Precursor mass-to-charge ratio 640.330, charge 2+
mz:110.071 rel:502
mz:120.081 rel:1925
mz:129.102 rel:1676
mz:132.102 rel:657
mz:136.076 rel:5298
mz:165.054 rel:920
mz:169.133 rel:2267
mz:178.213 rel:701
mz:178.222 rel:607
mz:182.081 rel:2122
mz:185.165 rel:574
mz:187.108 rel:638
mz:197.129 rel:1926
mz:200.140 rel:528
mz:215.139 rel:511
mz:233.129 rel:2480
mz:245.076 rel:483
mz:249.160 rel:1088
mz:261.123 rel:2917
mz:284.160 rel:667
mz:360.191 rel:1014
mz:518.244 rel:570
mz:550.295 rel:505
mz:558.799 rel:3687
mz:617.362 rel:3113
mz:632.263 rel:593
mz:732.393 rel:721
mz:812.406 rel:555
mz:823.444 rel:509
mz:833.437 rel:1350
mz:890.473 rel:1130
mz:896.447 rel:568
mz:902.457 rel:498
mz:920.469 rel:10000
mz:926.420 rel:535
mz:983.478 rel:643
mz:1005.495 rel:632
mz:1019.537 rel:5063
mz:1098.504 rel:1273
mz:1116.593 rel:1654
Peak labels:
- 132.102: y1 +L
- 617.362: y5
- 732.393: y6 +D
- 833.437: y7 +T
- 920.469: y8 +S
- 1019.537: y9 +V
- 1116.593: y10 +P
- 558.799: y10 2+
- 261.123: b2 +YP
- 360.191: b3 +V
- 518.244: b9 2+
- 902.457: y8-H2O
- 233.129: a2
- 169.133: internal-PV-CO
- 187.108: internal-VS
- 197.129: internal-PV
- 284.160: internal-PVS
- 136.076: Y immonium
Call: YPVSTDTRDLL (99%)
PTMs: none
Theoretical neutral mass: 1278.6456 Da
Intensity explained: 71%
Cleavages seen: 8 of 10
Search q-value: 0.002
From protein: Neurobeachin (NBEA, Q8NFP9)
Residues: 1018-1028
Taxon: Homo sapiens
Neutral mass: 1278.645 Da

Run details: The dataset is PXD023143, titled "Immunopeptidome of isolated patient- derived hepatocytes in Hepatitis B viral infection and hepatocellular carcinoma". Species: Homo sapiens. Prep note: protease digestion skipped. MS2 spectra: HCD, acquired on Orbitrap Fusion Lumos.